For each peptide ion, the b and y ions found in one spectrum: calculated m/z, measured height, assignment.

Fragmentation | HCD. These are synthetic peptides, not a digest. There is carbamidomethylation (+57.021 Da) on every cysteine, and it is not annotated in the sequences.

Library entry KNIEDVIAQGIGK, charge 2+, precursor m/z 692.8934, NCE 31
204.134 ... 0.062 (y2),
243.145 ... 0.312 (b2),
317.218 ... 1.000 (y3),
356.229 ... 0.438 (b3),
485.272 ... 0.250 (b4),
600.299 ... 0.375 (b5),
686.420 ... 0.438 (y7),
699.367 ... 0.375 (b6),
785.488 ... 0.375 (y8),
900.515 ... 0.438 (y9),
1011.547 ... 0.062 (b9),
1029.557 ... 0.687 (y10),
1068.568 ... 0.687 (b10),
1142.642 ... 0.500 (y11),
1256.684 ... 0.625 (y12)

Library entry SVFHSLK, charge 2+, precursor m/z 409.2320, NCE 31
147.113 ... 0.100 (y1),
187.108 ... 0.290 (b2),
316.182 ... 0.290 (y5 2+),
347.229 ... 0.280 (y3),
365.716 ... 0.110 (y6 2+),
484.288 ... 0.230 (y4),
558.267 ... 0.060 (b5),
631.356 ... 1.000 (y5)

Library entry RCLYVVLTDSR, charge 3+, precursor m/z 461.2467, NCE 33
175.119 ... 0.230 (y1),
239.616 ... 0.020 (y4 2+),
262.151 ... 1.000 (y2),
296.158 ... 0.020 (y5 2+),
297.147 ... 0.030 (b4 2+),
317.139 ... 0.070 (b2),
377.178 ... 0.160 (y3),
430.223 ... 0.340 (b3),
478.226 ... 0.590 (y4),
591.310 ... 0.710 (y5),
593.286 ... 0.690 (b4),
690.378 ... 0.310 (y6),
692.355 ... 0.790 (b5),
789.446 ... 0.040 (y7),
791.423 ... 0.300 (b6),
904.507 ... 0.010 (b7)

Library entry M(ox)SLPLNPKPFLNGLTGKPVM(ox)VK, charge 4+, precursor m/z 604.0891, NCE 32
147.113 ... 0.122 (y1),
235.075 ... 0.427 (b2),
246.181 ... 0.049 (y2),
295.173 ... 0.037 (y5 2+),
348.159 ... 0.378 (b3),
359.220 ... 0.024 (y6 2+),
387.731 ... 0.024 (y7 2+),
393.217 ... 0.037 (y3),
438.255 ... 0.134 (y8 2+),
445.212 ... 0.024 (b4),
506.290 ... 0.085 (y14 3+),
523.307 ... 0.037 (y10 2+),
558.296 ... 0.037 (b5),
580.329 ... 0.073 (y11 2+),
581.339 ... 0.085 (y16 3+),
589.338 ... 0.524 (y5),
619.354 ... 0.134 (y17 3+),
636.871 ... 0.110 (y12 2+),
657.048 ... 0.098 (y18 3+),
672.339 ... 0.049 (b6),
689.399 ... 1.000 (y19 3+),
713.382 ... 0.024 (b13 2+),
717.433 ... 0.061 (y6),
727.094 ... 0.183 (y20 3+),
756.105 ... 0.073 (y21 3+),
758.931 ... 0.768 (y14 2+),
774.454 ... 0.207 (y7),
822.979 ... 0.037 (y15 2+),
871.505 ... 0.293 (y16 2+),
875.502 ... 0.293 (y8),
928.527 ... 0.110 (y17 2+),
985.069 ... 0.012 (y18 2+),
988.586 ... 0.024 (y9),
1033.595 ... 0.024 (y19 2+),
1045.607 ... 0.061 (y10),
1159.650 ... 0.061 (y11),
1272.734 ... 0.024 (y12),
1516.856 ... 0.037 (y14)

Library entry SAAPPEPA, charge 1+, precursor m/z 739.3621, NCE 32
159.076 ... 0.010 (b2),
187.108 ... 0.120 (y2),
230.114 ... 0.030 (b3),
327.166 ... 0.040 (b4),
413.203 ... 0.070 (y4),
424.219 ... 0.010 (b5),
510.256 ... 1.000 (y5),
553.262 ... 0.070 (b6),
581.293 ... 0.030 (y6)

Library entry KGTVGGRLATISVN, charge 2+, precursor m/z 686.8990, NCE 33
133.061 ... 0.972 (y1),
186.124 ... 0.211 (b2),
232.129 ... 0.183 (y2),
287.171 ... 0.113 (b3),
319.161 ... 0.056 (y3),
386.240 ... 0.127 (b4),
420.756 ... 0.085 (b9 2+),
432.245 ... 0.028 (y4),
471.280 ... 0.437 (b10 2+),
500.283 ... 0.070 (b6),
527.822 ... 0.352 (b11 2+),
571.338 ... 1.000 (b12 2+),
620.872 ... 0.324 (b13 2+),
656.384 ... 0.056 (b7),
769.468 ... 0.042 (b8),
840.505 ... 0.113 (b9),
930.537 ... 0.042 (y9),
941.553 ... 0.113 (b10),
987.558 ... 0.268 (y10),
1054.637 ... 0.155 (b11),
1086.627 ... 0.099 (y11),
1141.669 ... 0.155 (b12),
1187.674 ... 0.070 (y12),
1240.737 ... 0.042 (b13),
1244.696 ... 0.197 (y13)

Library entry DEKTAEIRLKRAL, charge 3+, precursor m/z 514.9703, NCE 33
132.102 ... 0.220 (y1),
245.077 ... 0.080 (b2),
373.172 ... 0.010 (b3),
378.764 ... 0.050 (y6 2+),
435.306 ... 0.530 (y7 2+),
474.219 ... 0.020 (b4),
499.827 ... 0.050 (y8 2+),
535.346 ... 0.270 (y9 2+),
585.870 ... 1.000 (y10 2+),
600.419 ... 0.020 (y5),
649.917 ... 0.450 (y11 2+),
674.299 ... 0.030 (b6),
714.438 ... 0.020 (y12 2+)

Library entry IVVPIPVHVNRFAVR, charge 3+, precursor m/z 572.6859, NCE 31
175.119 ... 0.040 (y1),
213.160 ... 0.340 (b2),
312.228 ... 0.030 (b3),
499.786 ... 0.020 (y8 2+),
597.846 ... 0.380 (y10 2+),
654.388 ... 0.040 (y11 2+),
702.915 ... 1.000 (y12 2+),
752.449 ... 0.330 (y13 2+),
801.983 ... 0.040 (y14 2+)

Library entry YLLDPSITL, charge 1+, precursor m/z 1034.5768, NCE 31
233.150 ... 0.170 (y2),
277.155 ... 0.780 (b2),
346.234 ... 0.090 (y3),
390.239 ... 0.170 (b3),
505.266 ... 0.560 (b4),
530.318 ... 1.000 (y5),
602.318 ... 0.060 (b5),
645.345 ... 0.070 (y6),
689.350 ... 0.310 (b6),
802.435 ... 0.180 (b7),
903.482 ... 0.070 (b8)

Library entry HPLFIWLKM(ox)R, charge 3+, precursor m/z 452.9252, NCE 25
175.119 ... 0.030 (y1),
225.628 ... 0.020 (y3 2+),
235.119 ... 0.120 (b2),
282.170 ... 0.060 (y4 2+),
322.154 ... 0.050 (y2),
348.203 ... 0.020 (b3),
375.210 ... 0.080 (y5 2+),
397.721 ... 0.020 (b6 2+),
431.752 ... 0.030 (y6 2+),
450.249 ... 0.230 (y3),
495.271 ... 0.100 (b4),
505.286 ... 0.130 (y7 2+),
561.828 ... 0.150 (y8 2+),
563.333 ... 0.190 (y4),
608.355 ... 0.200 (b5),
610.355 ... 1.000 (y9 2+),
749.413 ... 0.150 (y5),
794.435 ... 0.090 (b6),
862.497 ... 0.050 (y6),
907.519 ... 0.010 (b7),
1009.565 ... 0.050 (y7)

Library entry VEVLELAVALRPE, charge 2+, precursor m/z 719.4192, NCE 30
148.060 ... 0.090 (y1),
229.118 ... 1.000 (b2),
245.113 ... 0.720 (y2),
328.187 ... 0.600 (b3),
401.214 ... 0.310 (y3),
441.271 ... 0.160 (b4),
514.298 ... 0.350 (y4),
570.313 ... 0.180 (b5),
585.336 ... 0.600 (y5),
597.366 ... 0.030 (b11 2+),
683.397 ... 0.080 (b6),
684.404 ... 0.690 (y6),
754.435 ... 0.160 (b7),
755.441 ... 0.990 (y7),
853.503 ... 0.040 (b8),
868.525 ... 0.630 (y8),
924.540 ... 0.060 (b9),
997.568 ... 0.650 (y9),
1110.652 ... 0.390 (y10),
1193.725 ... 0.370 (b11),
1209.720 ... 0.190 (y11)

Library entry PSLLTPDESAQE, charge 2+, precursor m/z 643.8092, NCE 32
148.060 ... 0.820 (y1),
185.092 ... 0.350 (b2),
276.119 ... 0.350 (y2),
298.176 ... 1.000 (b3),
347.156 ... 0.110 (y3),
411.260 ... 0.380 (b4),
434.188 ... 0.290 (y4),
512.308 ... 0.610 (b5),
724.388 ... 0.130 (b7),
775.310 ... 0.610 (y7),
876.358 ... 0.110 (y8),
940.462 ... 0.120 (b9)